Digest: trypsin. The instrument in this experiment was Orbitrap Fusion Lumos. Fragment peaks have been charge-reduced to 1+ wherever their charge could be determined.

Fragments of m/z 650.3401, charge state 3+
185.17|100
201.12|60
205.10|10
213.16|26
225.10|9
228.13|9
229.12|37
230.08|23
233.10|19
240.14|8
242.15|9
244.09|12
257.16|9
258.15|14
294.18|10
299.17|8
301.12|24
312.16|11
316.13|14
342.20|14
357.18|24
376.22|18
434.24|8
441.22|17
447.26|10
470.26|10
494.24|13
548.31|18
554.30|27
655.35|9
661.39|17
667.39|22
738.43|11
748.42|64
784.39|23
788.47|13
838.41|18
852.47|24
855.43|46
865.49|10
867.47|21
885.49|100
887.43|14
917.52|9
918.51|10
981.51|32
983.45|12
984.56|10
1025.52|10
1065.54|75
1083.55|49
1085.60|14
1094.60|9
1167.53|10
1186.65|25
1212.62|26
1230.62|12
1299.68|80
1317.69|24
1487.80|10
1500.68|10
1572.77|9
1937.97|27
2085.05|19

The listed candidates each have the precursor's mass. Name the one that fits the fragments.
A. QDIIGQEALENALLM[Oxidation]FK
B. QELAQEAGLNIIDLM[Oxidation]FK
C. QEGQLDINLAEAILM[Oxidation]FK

A, QDIIGQEALENALLM[Oxidation]FK. Per candidate, the matched b and y ions number 14 for A, 3 for B and 8 for C.

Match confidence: high
Fragment matches: 855.43 is b8, 981.51 is y8, 554.30 is y4, 357.18 is b3, 852.47 is y7, 784.39 is b7, 667.39 is y5, 441.22 is y3, 342.20 is internal-DII, 788.47 is y7-CH4SO, 244.09 is b2, 738.43 is y6, 294.18 is y2, 470.26 is b4, 918.51 is y8-CH4SO isotope, 917.52 is y8-CH4SO, 1094.60 is y9, 655.35 is b6, 299.17 is internal-IGQ